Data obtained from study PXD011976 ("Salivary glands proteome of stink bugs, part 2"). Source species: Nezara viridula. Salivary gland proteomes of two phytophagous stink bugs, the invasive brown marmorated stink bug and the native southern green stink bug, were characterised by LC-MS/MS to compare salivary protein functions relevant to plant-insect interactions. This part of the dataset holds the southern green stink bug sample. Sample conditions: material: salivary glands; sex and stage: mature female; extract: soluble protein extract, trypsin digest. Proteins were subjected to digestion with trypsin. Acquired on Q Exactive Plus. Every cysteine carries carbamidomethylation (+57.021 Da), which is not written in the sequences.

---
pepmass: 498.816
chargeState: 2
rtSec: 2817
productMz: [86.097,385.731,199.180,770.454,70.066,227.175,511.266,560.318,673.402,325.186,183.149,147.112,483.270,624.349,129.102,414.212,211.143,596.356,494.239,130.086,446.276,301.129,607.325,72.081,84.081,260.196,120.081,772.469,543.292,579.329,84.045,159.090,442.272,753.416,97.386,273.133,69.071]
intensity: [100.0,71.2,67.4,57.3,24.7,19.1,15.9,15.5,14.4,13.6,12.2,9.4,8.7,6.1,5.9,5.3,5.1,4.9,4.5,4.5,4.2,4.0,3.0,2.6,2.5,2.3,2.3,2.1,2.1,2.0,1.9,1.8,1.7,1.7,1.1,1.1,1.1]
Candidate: ILPLNWIK (confident)
Cleavages seen: 7 of 7
Protein: Aromatic amino acid beta-eliminating lyase/threonine aldolase domain-containing protein (NEZAVI_LOCUS5168, A0A9P0EC93)
Protein's organism: Nezara viridula
Precursor neutral mass: 995.617 Da
Order taken from the database: none
Fragment ions:
70.066 Imm-P
84.081 Imm-K-NH3
86.097 Imm-L/I
129.102 y1-H2O
130.086 y1-NH3
147.112 y1
159.090 Imm-W
183.149 LP-CO internal
199.180 a2
211.143 LP internal
227.175 b2
260.196 y2
273.133 NW-CO internal
301.129 NW internal
325.186 PLN internal
385.731 y6++
414.212 LNW internal
442.272 y7++
446.276 y3
511.266 PLNW internal
543.292 y4-NH3
560.318 y4
624.349 PLNWI internal
673.402 y5
770.454 y6